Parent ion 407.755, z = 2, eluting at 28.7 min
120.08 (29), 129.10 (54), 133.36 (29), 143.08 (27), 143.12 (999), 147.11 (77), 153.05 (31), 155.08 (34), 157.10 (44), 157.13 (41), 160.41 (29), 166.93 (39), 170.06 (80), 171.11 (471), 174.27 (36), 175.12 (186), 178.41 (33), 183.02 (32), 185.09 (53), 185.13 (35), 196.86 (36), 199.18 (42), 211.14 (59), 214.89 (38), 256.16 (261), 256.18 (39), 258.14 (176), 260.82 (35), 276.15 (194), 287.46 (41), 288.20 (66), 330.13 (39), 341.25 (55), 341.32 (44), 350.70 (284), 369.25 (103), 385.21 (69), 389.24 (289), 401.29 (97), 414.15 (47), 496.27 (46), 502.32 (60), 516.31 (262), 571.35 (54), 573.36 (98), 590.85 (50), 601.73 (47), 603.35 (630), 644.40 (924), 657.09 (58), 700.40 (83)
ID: AVAAIIEK, high
Modified residues: none | Chemical formula: C37H67N9O11 | Share of listed intensity explained: 57% | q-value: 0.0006 | Species: Candidatus Thiodictyon | Measured neutral mass: 813.495 Da | Residues whose order the peaks leave open: A1-V2
Peak identities: y1 (147.11); y2 (276.15); y3 (389.24); y4 (502.32); y5 (573.36); y6 (644.40); b2 (171.11); y1-H2O (129.10); y2-H2O (258.14); a2 (143.12); AA internal (143.08); AI-CO internal (157.13); AI internal (185.13); AAI internal (256.16); AAII internal (369.25)

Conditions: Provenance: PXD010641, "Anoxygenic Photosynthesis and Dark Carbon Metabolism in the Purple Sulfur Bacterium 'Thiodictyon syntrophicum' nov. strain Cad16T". The specimen is from Candidatus Thiodictyon syntrophicum str. Cad16. Conditions of this sample: strain: Cad16T; genome: GCA_002813775.1; material: cells from in situ dialysis bag culture; medium: autotrophic Pfennig's medium II; setting: Lake Cadagno chemocline, in situ. Digest: trypsin. Acquisition details: instrument Q Exactive, fragmentation HCD.